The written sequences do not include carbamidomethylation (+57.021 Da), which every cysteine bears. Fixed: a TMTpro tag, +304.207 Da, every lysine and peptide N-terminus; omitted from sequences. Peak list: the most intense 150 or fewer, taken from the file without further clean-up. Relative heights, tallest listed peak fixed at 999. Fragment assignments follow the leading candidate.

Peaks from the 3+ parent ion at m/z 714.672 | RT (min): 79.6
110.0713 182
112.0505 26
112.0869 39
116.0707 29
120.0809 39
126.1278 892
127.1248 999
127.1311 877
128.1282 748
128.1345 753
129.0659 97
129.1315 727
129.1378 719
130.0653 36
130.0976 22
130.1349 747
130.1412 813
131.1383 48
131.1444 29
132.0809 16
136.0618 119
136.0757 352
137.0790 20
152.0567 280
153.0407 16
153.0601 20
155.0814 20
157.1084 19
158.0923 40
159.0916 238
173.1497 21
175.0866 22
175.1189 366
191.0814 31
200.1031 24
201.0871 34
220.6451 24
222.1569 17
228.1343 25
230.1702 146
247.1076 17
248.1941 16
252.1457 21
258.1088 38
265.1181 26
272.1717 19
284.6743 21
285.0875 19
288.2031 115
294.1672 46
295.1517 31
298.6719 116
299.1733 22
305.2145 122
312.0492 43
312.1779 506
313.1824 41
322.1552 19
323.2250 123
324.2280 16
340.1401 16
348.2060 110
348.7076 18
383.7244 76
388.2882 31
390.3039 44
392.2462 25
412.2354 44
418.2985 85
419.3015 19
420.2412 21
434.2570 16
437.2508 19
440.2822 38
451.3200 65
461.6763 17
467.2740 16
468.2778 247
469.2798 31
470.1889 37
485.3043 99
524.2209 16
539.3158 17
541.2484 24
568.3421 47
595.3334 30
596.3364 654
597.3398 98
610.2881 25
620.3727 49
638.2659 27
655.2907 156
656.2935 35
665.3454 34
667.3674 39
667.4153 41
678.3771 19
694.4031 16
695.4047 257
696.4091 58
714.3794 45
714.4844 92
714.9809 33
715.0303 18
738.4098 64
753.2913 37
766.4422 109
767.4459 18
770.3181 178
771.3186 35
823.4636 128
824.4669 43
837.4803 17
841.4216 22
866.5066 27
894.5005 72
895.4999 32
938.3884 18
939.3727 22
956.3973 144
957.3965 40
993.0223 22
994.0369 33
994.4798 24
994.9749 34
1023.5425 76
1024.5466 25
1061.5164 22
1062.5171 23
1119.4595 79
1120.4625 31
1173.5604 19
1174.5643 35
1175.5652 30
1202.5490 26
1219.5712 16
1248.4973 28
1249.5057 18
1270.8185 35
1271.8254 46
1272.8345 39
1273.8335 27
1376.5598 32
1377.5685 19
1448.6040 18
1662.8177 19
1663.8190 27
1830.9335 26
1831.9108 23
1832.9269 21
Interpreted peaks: 110.07: immonium H, 112.09: immonium R-NH3, 126.13: reporter ion, 127.12: reporter ion, 127.13: reporter ion, 128.13: reporter ion, 128.13: reporter ion, 129.07: internal-AG, 129.13: reporter ion, 129.14: reporter ion, 130.13: reporter ion, 130.14: reporter ion, 131.14: reporter ion, 131.14: reporter ion, 136.08: immonium Y, 137.08: immonium Y M+1, 157.11: y1-H2O, 158.09: y1-NH3, 159.09: immonium W, 175.12: y1, 200.10: internal-AGA, 201.09: internal-AE, 228.13: internal-QV, 258.11: internal-GAE, 294.17: y2-H2O, 295.15: y2-NH3, 299.17: internal-QVA, 305.21: cleaved tag, 312.18: y2, 313.18: y2 M+1, 440.28: a1, 468.28: b1, 469.28: b1 M+1, 470.19: y7-NH3++, 524.22: y4-NH3, 541.25: y4, 568.34: a2, 596.34: b2, 597.34: b2 M+1, 638.27: y5-NH3, 655.29: y5, 656.29: y5 M+1, 667.42: a3, 678.38: b3-NH3, 695.40: b3, 696.41: b3 M+1, 753.29: y6-NH3, 766.44: b4, 767.45: b4 M+1, 770.32: y6, 771.32: y6 M+1, 823.46: b5, 824.47: b5 M+1, 866.51: a6, 894.50: b6, 895.50: b6 M+1, 938.39: y7-H2O, 939.37: y7-NH3, 956.40: y7, 957.40: y7 M+1, 1023.54: b7, 1024.55: b7 M+1, 1119.46: y8, 1120.46: y8 M+1, 1248.50: y9, 1249.51: y9 M+1, 1376.56: y11, 1377.57: y11 M+1
Top hit: YQVAGAEYWDNNDHR
Certainty: 99%
Other contenders: none found
Chemical formula: C88[13C]7H133N25[15N]2O30
Calculated monoisotopic mass: 2140.9887 Da
Matched intensity: 79%
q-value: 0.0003
Residues the ladder does not order: N12-D13

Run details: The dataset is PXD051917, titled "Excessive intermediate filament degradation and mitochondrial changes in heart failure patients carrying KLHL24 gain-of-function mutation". The sample was sourced from Homo sapiens. enzyme=trypsin. Setup: Orbitrap Exploris 480, HCD.